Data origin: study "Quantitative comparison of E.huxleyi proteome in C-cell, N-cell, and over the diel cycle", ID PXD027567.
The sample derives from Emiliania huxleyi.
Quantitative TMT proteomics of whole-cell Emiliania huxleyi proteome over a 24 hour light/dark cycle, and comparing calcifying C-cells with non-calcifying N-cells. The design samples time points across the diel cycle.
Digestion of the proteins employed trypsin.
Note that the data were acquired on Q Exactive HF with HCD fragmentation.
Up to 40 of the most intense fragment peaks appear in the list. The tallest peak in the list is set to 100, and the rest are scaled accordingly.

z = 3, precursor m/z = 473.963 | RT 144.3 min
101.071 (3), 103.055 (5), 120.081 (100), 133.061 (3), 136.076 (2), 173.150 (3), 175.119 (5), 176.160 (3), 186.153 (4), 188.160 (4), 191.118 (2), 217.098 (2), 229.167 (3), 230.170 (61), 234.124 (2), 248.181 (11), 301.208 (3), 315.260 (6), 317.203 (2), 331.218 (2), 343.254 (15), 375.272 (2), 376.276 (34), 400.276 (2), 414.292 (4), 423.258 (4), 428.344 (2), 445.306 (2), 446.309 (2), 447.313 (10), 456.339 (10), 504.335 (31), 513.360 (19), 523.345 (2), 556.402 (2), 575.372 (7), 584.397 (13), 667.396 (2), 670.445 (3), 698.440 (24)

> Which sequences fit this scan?
[TMT6plex]-LIGANFAGAK[TMT6plex] (prob. 99%)

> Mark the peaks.
120.081 immonium F | 230.170 whole tag | 315.260 a_1 | 343.254 b_1 | 376.276 y_1 | 428.344 a_2 | 447.313 y_2 | 456.339 b_2 | 504.335 y_3 | 513.360 b_3 | 556.402 a_4 | 575.372 y_4 | 584.397 b_4 | 670.445 a_5 | 698.440 b_5

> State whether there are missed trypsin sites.
Zero missed sites.